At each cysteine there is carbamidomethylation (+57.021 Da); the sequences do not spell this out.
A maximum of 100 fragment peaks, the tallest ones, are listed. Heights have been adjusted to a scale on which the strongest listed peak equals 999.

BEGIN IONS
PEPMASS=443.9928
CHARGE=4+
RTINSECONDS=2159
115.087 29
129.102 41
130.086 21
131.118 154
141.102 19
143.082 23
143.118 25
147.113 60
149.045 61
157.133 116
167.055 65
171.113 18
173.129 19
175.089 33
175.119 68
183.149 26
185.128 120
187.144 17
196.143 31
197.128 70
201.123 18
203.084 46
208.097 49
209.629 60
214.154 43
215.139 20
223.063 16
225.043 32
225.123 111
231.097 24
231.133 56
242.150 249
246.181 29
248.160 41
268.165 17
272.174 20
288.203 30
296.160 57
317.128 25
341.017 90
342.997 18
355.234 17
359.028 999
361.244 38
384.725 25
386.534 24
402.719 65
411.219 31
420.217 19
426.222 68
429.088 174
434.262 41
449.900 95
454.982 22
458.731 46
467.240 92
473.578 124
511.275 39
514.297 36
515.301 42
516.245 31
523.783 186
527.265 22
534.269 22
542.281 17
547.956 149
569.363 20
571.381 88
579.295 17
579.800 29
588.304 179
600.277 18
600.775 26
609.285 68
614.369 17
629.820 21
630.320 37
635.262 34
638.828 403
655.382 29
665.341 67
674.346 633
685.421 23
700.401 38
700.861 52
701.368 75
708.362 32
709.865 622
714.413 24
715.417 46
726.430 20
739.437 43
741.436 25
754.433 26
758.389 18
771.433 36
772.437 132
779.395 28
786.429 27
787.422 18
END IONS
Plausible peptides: {"LQIAATELEKEESRR": 0.99}
Chemical formula: C74H129N23O27
Precursor error: -0.4 ppm
Share of listed intensity explained: 50%
Order not shown by the fragments: L1-Q2, K10-E12, S13-R14
What each peak is: 674.346: y11++, 709.865: y12++, 638.828: y10++, 242.150: b2, 523.783: y8++, 588.304: y9++, 473.578: y12+++, 185.128: int. IA, 157.133: int. IA-CO, 225.123: b2-NH3, 449.900: y11+++, 467.240: y7++, 701.368: y12-H2O++ 13C, 175.119: y1, 426.222: y10+++, 665.341: y11-H2O++, 402.719: y6++, 209.629: y3++, 700.861: y12-H2O++, 458.731: y7-NH3++, 214.154: a2, 511.275: y13+++, 630.320: y10-NH3++, 115.087: int. AA-CO, 786.429: y6-H2O, 231.097: int. TE, 143.082: int. AA, 629.820: y10-H2O++, 355.234: b3, 579.295: y9-H2O++

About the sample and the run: The sample material stems from Homo sapiens. Note that fragmentation was by HCD.